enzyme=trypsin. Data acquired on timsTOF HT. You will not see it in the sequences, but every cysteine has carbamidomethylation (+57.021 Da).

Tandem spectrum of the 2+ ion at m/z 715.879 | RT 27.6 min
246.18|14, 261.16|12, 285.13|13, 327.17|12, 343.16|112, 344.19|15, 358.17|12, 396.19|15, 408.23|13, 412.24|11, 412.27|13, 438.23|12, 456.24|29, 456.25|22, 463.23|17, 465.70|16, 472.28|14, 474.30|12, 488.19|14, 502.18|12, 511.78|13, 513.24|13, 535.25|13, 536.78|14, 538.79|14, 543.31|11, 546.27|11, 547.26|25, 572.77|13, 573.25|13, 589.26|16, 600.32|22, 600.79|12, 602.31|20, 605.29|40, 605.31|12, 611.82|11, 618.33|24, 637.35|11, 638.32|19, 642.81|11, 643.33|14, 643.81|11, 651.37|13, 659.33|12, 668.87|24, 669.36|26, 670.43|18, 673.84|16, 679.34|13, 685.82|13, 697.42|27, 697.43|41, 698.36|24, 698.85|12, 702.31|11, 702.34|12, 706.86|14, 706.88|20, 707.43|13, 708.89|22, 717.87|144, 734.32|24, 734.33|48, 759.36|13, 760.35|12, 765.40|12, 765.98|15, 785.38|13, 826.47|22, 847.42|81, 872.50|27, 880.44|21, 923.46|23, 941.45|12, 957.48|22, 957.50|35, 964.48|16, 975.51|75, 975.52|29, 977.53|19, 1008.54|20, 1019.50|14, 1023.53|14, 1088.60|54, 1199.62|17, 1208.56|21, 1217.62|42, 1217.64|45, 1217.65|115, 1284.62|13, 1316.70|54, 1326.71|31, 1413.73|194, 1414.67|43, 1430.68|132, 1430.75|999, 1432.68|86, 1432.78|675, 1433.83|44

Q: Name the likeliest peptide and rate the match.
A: {"NVEIKLETQDNK": "99%"}

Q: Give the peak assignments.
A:
343.16  b3
358.17  y3-H2O
438.23  b4-H2O
456.24  b4
600.32  y10-H2O++
605.29  y5
697.43  b6
706.88  parent-H2O++
734.33  y6
826.47  b7
847.42  y7
957.50  y8-H2O
975.51  y8
1088.60  y9
1199.62  y10-H2O
1217.64  y10
1316.70  y11
1430.75  parent

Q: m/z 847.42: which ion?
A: That's y7 at m/z 847.42, in other words the last 7 residues (LETQDNK), charge 1+.

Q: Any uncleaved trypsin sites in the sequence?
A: The enzyme failed to cut after K5, giving a count of 1.

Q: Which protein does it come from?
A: TlpA family protein disulfide reductase (D1632_04710, A0A3M7LEG8), residues 89 to 100.

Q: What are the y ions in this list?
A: y5, y6, y7, y8, y9, y10 and y11.